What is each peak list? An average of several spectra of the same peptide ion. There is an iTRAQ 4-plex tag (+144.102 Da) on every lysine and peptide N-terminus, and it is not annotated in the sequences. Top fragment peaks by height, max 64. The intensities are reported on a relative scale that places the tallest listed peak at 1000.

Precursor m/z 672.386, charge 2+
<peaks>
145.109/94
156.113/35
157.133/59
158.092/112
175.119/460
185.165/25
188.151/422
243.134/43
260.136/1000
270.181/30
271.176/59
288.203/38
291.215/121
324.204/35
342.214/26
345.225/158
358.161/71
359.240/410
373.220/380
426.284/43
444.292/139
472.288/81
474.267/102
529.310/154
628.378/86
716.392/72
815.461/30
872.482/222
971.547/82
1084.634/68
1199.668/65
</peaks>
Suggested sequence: DLVGVLEDAIR, 99%
Modifications: only the fixed ones | Share of listed intensity explained: 83% | Order not fixed by the main ion series: L6-E7
Fragment assignments:
m/z 175.119: y1 +R
m/z 288.203: y2 +I
m/z 359.240: y3 +A
m/z 474.267: y4 +D
m/z 716.392: y6 +LE
m/z 815.461: y7 +V
m/z 872.482: y8 +G
m/z 971.547: y9 +V
m/z 1084.634: y10 +L
m/z 260.136: b1 +D
m/z 373.220: b2 +L
m/z 472.288: b3 +V
m/z 529.310: b4 +G
m/z 628.378: b5 +V
m/z 158.092: y1-NH3
m/z 271.176: y2-NH3
m/z 342.214: y3-NH3
m/z 345.225: a2
m/z 444.292: a3
m/z 243.134: internal LE
m/z 270.181: internal LVG
m/z 358.161: internal LED
m/z 145.109: whole tag

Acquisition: Organism of origin: Arabidopsis thaliana. The spectra were recorded with HCD fragmentation.